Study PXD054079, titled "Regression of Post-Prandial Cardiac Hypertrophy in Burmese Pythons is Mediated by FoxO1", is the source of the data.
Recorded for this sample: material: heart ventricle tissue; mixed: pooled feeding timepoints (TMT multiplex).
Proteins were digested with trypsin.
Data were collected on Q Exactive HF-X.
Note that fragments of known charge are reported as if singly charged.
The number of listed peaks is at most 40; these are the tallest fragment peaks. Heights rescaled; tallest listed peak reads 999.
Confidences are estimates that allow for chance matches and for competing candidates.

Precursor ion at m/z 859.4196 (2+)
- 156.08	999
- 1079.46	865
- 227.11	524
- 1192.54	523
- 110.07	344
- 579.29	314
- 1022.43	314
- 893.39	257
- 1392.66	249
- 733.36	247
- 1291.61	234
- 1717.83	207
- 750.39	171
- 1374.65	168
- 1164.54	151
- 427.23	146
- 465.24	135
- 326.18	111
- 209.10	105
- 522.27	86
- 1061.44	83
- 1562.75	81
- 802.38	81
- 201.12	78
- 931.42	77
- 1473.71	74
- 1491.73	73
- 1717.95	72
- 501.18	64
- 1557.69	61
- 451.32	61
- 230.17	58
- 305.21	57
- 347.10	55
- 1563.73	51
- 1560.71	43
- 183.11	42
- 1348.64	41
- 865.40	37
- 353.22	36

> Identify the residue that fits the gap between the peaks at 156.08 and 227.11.
The gap comes to 71.03. The residue that fits is alanine (A), residue mass 71.04.

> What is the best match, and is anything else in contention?
  (tmtpro)-C(cam)GGPGC(cam)EGLVTVAH, 0.99

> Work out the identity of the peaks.
y1+ (156.08), y2+ (227.11), y3+ (326.18), y4+ (427.23), b1+ (465.24), b2+ (522.27), b3+ (579.29), b5+ (733.36), b6+ (893.39), b7+ (1022.43), b8+ (1079.46), b9+ (1192.54), b10+ (1291.61), b11+ (1392.66), b12+ (1491.73), b13+ (1562.75), y2-H2O+ (209.10), b8-H2O+ (1061.44), b11-H2O+ (1374.65), b12-H2O+ (1473.71), a6+ (865.40), a9+ (1164.54), precursor+ (1717.83), internal VT-H2O (183.11), internal VT (201.12), internal GC(cam)E (347.10), internal PGC(cam)EG (501.18), Imm-H (110.07), cleaved tag (305.21)

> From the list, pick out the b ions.
b1, b2, b3, b5, b6, b7, b8, b9, b10, b11, b12 and b13.

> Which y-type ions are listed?
y1, y2, y3 and y4.